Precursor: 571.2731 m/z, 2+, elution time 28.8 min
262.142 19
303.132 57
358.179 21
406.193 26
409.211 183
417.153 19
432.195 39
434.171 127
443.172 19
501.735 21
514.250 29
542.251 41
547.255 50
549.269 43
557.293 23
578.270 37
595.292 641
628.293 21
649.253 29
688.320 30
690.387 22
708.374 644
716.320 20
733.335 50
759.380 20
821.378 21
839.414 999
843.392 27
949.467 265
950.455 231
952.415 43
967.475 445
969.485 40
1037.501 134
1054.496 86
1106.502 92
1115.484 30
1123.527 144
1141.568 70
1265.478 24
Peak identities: 262.142 = y(2) +DK; 409.211 = y(3) +F; 595.292 = y(4) +W; 708.374 = y(5) +I; 839.414 = y(6) +M; 967.475 = y(7) +Q; 1054.496 = y(8) +S; 303.132 = b(3) +SSQ; 434.171 = b(4) +M; 547.255 = b(5) +I; 733.335 = b(6) +W; 578.270 = y(4)-NH3; 949.467 = y(7)-H2O; 950.455 = y(7)-NH3; 716.320 = b(6)-NH3
Rank 1: SSQMIWFDK 99%
PTMs: none
Elemental formula: C52H76N12O15S
Monoisotopic mass: 1140.5274 Da
Error: +3.7 ppm
Matched intensity: 79%
Cleavages seen: 7 of 8
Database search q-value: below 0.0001
Neutral mass: 1140.532 Da
Order taken from the database: D8-K9

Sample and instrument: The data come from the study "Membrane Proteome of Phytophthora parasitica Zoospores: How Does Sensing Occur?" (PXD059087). Taxonomy: Phytophthora nicotianae. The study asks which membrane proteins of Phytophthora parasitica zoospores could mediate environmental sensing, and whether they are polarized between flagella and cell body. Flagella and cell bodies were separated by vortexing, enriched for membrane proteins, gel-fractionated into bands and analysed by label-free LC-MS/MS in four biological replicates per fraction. The sample: material: zoospore flagella membrane fraction; time: zoospore stage; medium: V8 liquid medium, then 2% water agar for 7 days, zoospores released in water; extract: membrane-enriched (Mem-PER), SDS-PAGE gel band in-gel tryptic digest. Proteolysis was carried out with trypsin. These spectra were measured on timsTOF Pro.